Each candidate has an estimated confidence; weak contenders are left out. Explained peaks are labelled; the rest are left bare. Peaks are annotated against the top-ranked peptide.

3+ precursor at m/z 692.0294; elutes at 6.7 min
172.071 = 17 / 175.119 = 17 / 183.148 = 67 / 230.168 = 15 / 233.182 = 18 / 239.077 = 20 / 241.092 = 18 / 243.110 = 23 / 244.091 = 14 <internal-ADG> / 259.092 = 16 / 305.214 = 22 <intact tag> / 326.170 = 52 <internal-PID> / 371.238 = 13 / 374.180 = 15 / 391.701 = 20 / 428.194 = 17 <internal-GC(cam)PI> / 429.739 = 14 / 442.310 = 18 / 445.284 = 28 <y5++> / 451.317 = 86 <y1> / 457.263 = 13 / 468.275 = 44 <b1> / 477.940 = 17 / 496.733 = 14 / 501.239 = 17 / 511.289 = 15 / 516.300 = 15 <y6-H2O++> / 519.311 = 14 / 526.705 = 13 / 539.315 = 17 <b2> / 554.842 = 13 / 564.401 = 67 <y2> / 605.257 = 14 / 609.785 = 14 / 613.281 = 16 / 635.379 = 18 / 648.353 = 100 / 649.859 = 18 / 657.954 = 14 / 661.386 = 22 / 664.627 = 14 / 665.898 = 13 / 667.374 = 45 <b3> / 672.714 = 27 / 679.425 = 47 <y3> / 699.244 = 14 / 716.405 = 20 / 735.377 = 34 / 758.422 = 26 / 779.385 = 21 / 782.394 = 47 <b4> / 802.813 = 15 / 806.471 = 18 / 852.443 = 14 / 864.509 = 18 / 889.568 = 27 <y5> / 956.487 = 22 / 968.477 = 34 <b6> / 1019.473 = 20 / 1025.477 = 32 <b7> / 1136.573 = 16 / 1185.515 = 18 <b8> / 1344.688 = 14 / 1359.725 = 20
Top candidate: (tmtpro)-YAQDADGC(cam)PIDIK(tmtpro)
Certainty: 99%
PTMs: a TMTpro tag on the N-terminus, carbamidomethylation on C8 and a TMTpro tag on K13
Elemental formula: C78[13C]14H146N18[15N]4O29S
Monoisotopic mass: 2073.0698 Da
Backbone bonds with an ion: 10 of 12
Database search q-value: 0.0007
Protein match: Filamin-C (FLNC, Q14315)
Position in protein: 705-717
Taxon: Homo sapiens
Observed mass: 2073.066 Da
Termini: one end was not made by the enzyme
Stretches of unproven order: A5-D6, P9-I10

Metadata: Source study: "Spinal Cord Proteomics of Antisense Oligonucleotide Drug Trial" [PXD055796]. The sample analysed here came from Homo sapiens. Recorded for this sample: run type: fraction series; material: spinal cord tissue; extract: high-pH reversed-phase peptide fraction; fraction: 62. enzyme=trypsin. Instrument used: Orbitrap Astral. Fragmentation used: HCD.